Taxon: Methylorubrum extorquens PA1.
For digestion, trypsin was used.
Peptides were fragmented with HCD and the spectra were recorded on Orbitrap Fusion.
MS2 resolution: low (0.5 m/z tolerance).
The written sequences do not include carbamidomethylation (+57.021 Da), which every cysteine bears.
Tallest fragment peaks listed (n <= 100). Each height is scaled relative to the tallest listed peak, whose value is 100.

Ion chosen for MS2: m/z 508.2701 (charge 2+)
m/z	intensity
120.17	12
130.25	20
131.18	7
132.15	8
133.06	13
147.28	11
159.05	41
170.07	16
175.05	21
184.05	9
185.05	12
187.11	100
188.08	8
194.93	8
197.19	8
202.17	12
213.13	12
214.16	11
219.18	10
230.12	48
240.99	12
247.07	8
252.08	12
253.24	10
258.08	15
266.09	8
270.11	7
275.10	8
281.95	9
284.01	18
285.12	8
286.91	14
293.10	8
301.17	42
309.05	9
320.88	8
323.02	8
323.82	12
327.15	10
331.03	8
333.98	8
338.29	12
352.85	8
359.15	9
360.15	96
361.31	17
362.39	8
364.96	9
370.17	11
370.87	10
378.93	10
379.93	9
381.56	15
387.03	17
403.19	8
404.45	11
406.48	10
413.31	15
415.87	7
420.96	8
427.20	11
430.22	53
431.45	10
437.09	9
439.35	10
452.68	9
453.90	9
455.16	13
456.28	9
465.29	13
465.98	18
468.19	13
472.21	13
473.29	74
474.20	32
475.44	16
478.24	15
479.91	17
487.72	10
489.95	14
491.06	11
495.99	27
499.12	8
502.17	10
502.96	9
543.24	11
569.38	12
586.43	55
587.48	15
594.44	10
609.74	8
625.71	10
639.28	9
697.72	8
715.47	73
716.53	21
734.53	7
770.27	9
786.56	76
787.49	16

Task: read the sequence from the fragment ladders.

The precursor ion (m/z 508.2701, charge 2+) has a neutral mass of 1014.526 Da.

y ions: C-terminus first, starting mass water plus a proton (19.018):
y 360.15: +341.13 = an unresolved gap
y 473.29: +113.14 = L/I
y 586.43: +113.14 = L/I
y 715.47: +129.04 = E
y 786.56: +71.09 = A
From the final y ion to the whole peptide (MH+): 228.97 = possibly D + N, or K/Q + T (order not shown)

With a proton (1.007) as the starting point, the b ladder from the N-terminus reads:
b 230.12: +229.11 = possibly D + N, or K/Q + T (order not shown)
b 301.17: +71.05 = A
b 430.22: +129.05 = E
b 543.24: +113.02 = L/I

Result: [229.11]AELL[341.13], incomplete where a mass is shown. Leu and Ile weigh the same, so both are written L.

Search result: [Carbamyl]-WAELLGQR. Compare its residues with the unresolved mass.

229.11 = [Carbamyl]-W (calculated 229.085)
341.13 = GQR (calculated 341.181)
Peptide mass: 1014.525 Da (calculated).

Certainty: good
Assigned peaks:
- 159.05: immonium W
- 202.17: a1
- 230.12: b1
- 301.17: b2
- 360.15: y3
- 361.31: y3 M+1
- 430.22: b3
- 473.29: y4
- 474.20: y4 M+1
- 543.24: b4
- 569.38: y5-NH3
- 586.43: y5
- 587.48: y5 M+1
- 715.47: y6
- 716.53: y6 M+1
- 786.56: y7
- 787.49: y7 M+1